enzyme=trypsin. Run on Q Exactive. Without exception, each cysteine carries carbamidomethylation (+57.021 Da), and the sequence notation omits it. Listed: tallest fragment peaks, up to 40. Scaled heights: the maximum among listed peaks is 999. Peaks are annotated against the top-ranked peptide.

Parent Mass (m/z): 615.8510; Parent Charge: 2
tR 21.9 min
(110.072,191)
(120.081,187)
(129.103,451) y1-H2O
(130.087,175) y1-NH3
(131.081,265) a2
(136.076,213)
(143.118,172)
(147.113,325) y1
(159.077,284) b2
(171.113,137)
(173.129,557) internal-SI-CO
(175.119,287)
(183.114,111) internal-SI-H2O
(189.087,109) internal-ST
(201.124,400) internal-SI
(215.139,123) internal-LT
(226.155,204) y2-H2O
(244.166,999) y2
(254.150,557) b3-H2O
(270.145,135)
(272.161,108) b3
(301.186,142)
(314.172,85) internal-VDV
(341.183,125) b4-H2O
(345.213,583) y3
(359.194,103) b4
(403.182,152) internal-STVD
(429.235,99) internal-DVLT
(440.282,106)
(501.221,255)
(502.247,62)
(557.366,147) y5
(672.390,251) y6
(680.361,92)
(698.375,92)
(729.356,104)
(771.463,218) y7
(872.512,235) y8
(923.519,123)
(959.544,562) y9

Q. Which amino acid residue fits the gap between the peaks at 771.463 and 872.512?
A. The peaks are 101.049 apart, matching threonine (T) with residue mass 101.048.

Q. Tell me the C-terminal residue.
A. K, that is, lysine.

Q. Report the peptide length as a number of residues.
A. Number of residues: 12.

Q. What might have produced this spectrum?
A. ASISTVDVLTPK, very strong

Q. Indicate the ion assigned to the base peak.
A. The annotation at m/z 244.166 is y2, which stands for the last 2 residues (PK), charge 1+.

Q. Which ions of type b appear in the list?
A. b2, b3 and b4.

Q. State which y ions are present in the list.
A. y1, y2, y3, y5, y6, y7, y8 and y9.